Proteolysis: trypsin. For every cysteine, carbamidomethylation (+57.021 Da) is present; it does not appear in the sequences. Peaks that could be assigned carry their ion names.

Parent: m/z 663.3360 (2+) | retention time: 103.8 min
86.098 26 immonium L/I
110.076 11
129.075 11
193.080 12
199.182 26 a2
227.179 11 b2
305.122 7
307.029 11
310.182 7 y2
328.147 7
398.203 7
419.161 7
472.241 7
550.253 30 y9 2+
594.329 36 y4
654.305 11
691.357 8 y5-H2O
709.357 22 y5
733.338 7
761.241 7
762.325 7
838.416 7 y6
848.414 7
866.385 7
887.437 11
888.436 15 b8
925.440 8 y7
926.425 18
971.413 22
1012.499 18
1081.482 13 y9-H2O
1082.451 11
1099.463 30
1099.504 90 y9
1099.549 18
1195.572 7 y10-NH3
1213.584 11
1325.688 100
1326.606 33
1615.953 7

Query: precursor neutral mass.
Evaluating 2 × (m/z − 1.00728) gives 1324.657 Da.

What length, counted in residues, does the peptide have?
The peptide has 11 residues.

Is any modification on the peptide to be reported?
No, none.

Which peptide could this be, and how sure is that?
{"LLSSSEDRQYK": "firm, 99%"}

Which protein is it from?
3,4-dihydroxy-2-butanone 4-phosphate synthase (ribBA, A0AAD1G3M7, Helicobacter pylori), residues 319 to 329; number of other genes with the same peptide: 1.